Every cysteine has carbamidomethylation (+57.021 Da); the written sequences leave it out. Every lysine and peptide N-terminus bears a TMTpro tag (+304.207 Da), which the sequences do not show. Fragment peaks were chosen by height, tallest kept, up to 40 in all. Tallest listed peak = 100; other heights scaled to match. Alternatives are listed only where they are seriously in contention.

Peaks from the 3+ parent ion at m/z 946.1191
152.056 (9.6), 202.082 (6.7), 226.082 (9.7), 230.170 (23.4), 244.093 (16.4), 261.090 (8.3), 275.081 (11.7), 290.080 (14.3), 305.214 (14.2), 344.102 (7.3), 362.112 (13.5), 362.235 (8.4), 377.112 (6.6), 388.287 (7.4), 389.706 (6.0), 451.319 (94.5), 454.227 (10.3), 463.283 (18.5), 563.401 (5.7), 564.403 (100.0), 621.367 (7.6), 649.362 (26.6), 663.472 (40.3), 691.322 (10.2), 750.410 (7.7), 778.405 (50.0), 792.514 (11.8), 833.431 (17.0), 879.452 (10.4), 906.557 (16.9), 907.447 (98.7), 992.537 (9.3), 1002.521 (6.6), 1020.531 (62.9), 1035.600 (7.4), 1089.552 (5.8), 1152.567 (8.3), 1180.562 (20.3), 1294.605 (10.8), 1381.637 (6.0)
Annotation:
internal NS: 202.082
internal EN-H2O: 226.082
internal EN: 244.093
internal EM: 261.090
internal CN: 275.081
internal CE: 290.080
intact tag: 305.214
internal CNS-H2O: 344.102
internal CNS: 362.112
b1: 362.235
internal SCE: 377.112
y1: 451.319
b2: 463.283
y2: 564.403
a3: 621.367
b3: 649.362
y3: 663.472
a4: 750.410
b4: 778.405
y4: 792.514
a5: 879.452
y5: 906.557
b5: 907.447
a6: 992.537
b6-H2O: 1002.521
b6: 1020.531
y6: 1035.600
a7: 1152.567
b7: 1180.562
b8: 1294.605
b9: 1381.637
Sequences that fit:
1) GTWEELCNSCEMENEVLK, probability 0.99
Mods: only the fixed ones | Formula: C107[13C]14H192N26[15N]4O41S3 | Theoretical neutral mass: 2835.3374 Da | Explained intensity: 88% | Cleavages seen: 15 of 17 | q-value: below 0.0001 | Species: Homo sapiens | Neutral mass: 2835.335 Da

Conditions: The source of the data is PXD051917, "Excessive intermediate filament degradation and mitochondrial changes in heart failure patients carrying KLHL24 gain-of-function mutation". Species: Homo sapiens. Digestion enzyme: trypsin. The fragmentation method was HCD, and the measurements were made on Orbitrap Exploris 480.